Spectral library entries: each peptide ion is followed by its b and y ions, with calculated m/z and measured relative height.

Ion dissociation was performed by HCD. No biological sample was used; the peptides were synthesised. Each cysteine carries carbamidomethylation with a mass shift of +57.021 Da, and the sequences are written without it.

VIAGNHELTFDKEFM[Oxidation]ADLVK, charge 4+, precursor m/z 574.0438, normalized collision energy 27
147.113, 53 y1; 213.160, 135 b2; 246.181, 14 y2; 284.197, 13 b3; 359.265, 22 y3; 545.329, 10 y5; 548.789, 21 y9++; 567.952, 23 y14+++
606.302, 11 y10++; 613.638, 25 y15+++; 651.652, 15 y16+++; 670.659, 56 y17+++; 679.837, 13 y11++; 692.365, 11 y6; 694.338, 999 y18+++; 721.363, 13 b7
730.361, 28 y12++; 732.033, 173 y19+++; 786.903, 31 y13++; 839.433, 22 y7; 851.424, 26 y14++; 967.951, 11 b17++; 968.476, 47 y8

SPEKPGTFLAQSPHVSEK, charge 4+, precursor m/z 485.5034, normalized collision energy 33
147.113, 999 y1; 185.092, 349 b2; 300.161, 98 y5++; 314.135, 112 b3; 348.687, 201 y6++; 363.187, 288 y3; 365.865, 52 y10+++; 392.203, 170 y7++
414.887, 51 y11+++; 422.714, 124 b8++; 442.230, 77 b4; 456.233, 184 y8++; 462.256, 298 y4; 491.751, 627 y9++; 499.928, 81 y14+++; 514.774, 95 b10++
526.275, 149 b15+++; 539.282, 105 b5; 542.626, 172 y15+++; 548.293, 377 y10++; 555.286, 380 b16+++; 578.803, 93 b11++; 585.641, 125 y16+++; 596.304, 147 b6
598.300, 99 b17+++; 617.992, 130 y17+++; 621.828, 117 y11++; 622.320, 325 b12++; 670.846, 132 b13++; 672.351, 109 y12++; 696.367, 559 y6; 697.352, 401 b7
749.388, 421 y14++; 783.400, 555 y7; 813.436, 90 y15++; 844.420, 187 b8; 911.458, 161 y8; 982.495, 203 y9

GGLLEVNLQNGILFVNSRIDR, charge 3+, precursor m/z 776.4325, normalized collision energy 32
115.050, 4 b2; 175.119, 221 y1; 228.134, 420 b3; 290.146, 15 y2; 341.218, 102 b4; 403.230, 18 y3; 430.241, 10 y7++; 470.261, 98 b5
503.775, 29 y8++; 560.317, 55 y9++; 569.329, 38 b6; 616.859, 20 y10++; 645.370, 116 y11++; 646.363, 23 y5; 683.372, 17 b7; 702.391, 223 y12++
760.406, 11 y6; 766.421, 402 y13++; 796.456, 17 b8; 822.963, 357 y14++; 859.474, 10 y7; 879.984, 999 y15++; 929.518, 905 y16++; 994.040, 828 y17++
1006.543, 18 y8; 1050.582, 187 y18++; 1107.124, 9 y19++; 1119.627, 22 y9; 1289.732, 11 y11

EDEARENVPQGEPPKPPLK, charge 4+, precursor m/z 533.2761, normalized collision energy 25
147.113, 62 y1; 388.755, 85 y7++; 396.564, 481 y11+++; 454.302, 41 y4; 472.209, 41 b8++; 481.787, 31 y9++; 545.816, 65 y10++; 586.328, 26 y16+++
594.343, 999 y11++; 624.302, 24 b17+++; 629.343, 59 y17+++; 667.685, 30 y18+++; 679.450, 21 y6; 776.503, 183 y7; 844.343, 50 b7; 943.412, 59 b8
962.567, 21 y9

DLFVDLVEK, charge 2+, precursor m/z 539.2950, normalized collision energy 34
147.113, 85 y1; 229.118, 681 b2; 276.155, 260 y2; 375.224, 225 y3; 376.187, 129 b3; 425.239, 38 y7++; 475.255, 240 b4; 488.308, 231 y4
590.282, 14 b5; 603.335, 649 y5; 702.403, 718 y6; 849.472, 999 y7

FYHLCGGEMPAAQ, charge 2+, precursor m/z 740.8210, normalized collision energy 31
147.076, 737 y1; 218.114, 605 y2; 386.203, 627 y4; 448.198, 372 b3; 561.282, 311 b4; 596.749, 126 b10++; 964.398, 862 b8; 1095.439, 999 b9
1263.529, 383 b11

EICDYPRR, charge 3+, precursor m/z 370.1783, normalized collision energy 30
166.114, 4 y2++; 175.119, 141 y1; 214.640, 132 y3++; 243.134, 5 b2; 296.172, 999 y4++; 331.220, 9 y2; 353.685, 222 y5++; 428.273, 56 y3
433.701, 927 y6++; 490.243, 45 y7++; 591.336, 14 y4; 706.363, 8 y5

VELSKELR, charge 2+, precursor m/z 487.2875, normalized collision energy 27
175.119, 75 y1; 229.118, 774 b2; 273.174, 20 y4++; 288.203, 296 y2; 316.690, 61 y5++; 342.202, 91 b3; 373.232, 899 y6++; 417.246, 116 y3
437.753, 639 y7++; 545.341, 189 y4; 557.329, 27 b5; 632.373, 679 y5; 686.372, 130 b6; 745.457, 999 y6; 799.456, 17 b7; 874.499, 182 y7

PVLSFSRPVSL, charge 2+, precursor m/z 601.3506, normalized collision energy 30
132.102, 18 y1; 197.128, 867 b2; 219.134, 47 y2; 310.213, 194 b3; 394.227, 17 b7++; 397.245, 67 b4; 403.232, 8 y7++; 415.255, 46 y4
442.753, 9 b8++; 492.287, 35 b9++; 503.290, 7 y9++; 535.803, 25 b10++; 544.313, 12 b5; 552.824, 3 y10++; 571.356, 35 y5; 631.345, 4 b6
658.388, 160 y6; 787.446, 52 b7; 805.457, 196 y7; 884.499, 6 b8; 892.489, 659 y8; 983.567, 21 b9; 1005.573, 999 y9; 1070.599, 8 b10
1104.641, 139 y10

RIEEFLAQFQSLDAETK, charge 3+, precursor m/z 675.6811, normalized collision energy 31
147.113, 46 y1; 248.160, 206 y2; 270.192, 9 b2; 338.177, 12 b5++; 338.679, 15 y6++; 377.203, 73 y3; 394.719, 177 b6++; 399.235, 39 b3
430.237, 174 b7++; 446.225, 15 y8++; 448.240, 213 y4; 494.267, 48 b8++; 519.759, 44 y9++; 528.278, 219 b4; 563.267, 292 y5; 567.801, 65 b9++
675.346, 989 b5; 675.849, 37 y12++; 676.351, 637 y6; 763.383, 895 y7; 788.430, 999 b6; 859.467, 672 b7; 891.442, 395 y8; 987.526, 839 b8
1038.510, 518 y9; 1134.594, 128 b9; 1166.569, 91 y10; 1237.606, 59 y11

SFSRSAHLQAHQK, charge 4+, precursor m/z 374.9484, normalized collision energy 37
147.113, 981 y1; 235.108, 239 b2; 275.171, 657 y2; 362.709, 77 y6++; 387.188, 370 b7++; 412.230, 999 y3; 443.730, 98 b8++; 478.241, 704 b4
483.267, 682 y4; 507.759, 97 b9++; 565.273, 218 b5; 611.326, 486 y5; 636.310, 595 b6; 724.410, 332 y6; 773.369, 311 b7; 886.453, 194 b8

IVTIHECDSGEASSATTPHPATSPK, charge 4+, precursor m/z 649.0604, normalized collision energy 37
147.113, 135 y1; 213.160, 236 b2; 244.166, 371 y2; 300.671, 37 y6++; 314.207, 55 b3; 331.198, 83 y3; 369.201, 129 y7++; 417.727, 210 y8++
432.245, 57 y4; 468.251, 41 y9++; 503.282, 51 y5; 518.775, 68 y10++; 554.293, 82 y11++; 564.350, 34 b5; 597.809, 103 y12++; 600.335, 999 y6
641.325, 80 y13++; 693.393, 67 b6; 737.394, 140 y7; 834.447, 802 y8; 935.495, 169 y9; 968.451, 93 b8; 1036.542, 182 y10; 1107.579, 71 y11
1112.504, 108 b10; 1194.611, 71 y12; 1241.547, 58 b11; 1281.643, 40 y13

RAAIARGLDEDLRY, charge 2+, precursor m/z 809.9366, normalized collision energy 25
451.266, 749 y3; 483.304, 13 b5; 566.293, 111 y4; 584.807, 44 b11++; 639.405, 26 b6; 695.336, 308 y5; 719.400, 999 b13++; 731.886, 32 y13++
924.537, 358 b9; 980.468, 23 y8; 1053.580, 41 b10; 1168.607, 341 b11

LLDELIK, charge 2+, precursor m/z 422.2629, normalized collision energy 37
147.113, 703 y1; 260.197, 999 y2; 373.281, 567 y3; 502.324, 433 y4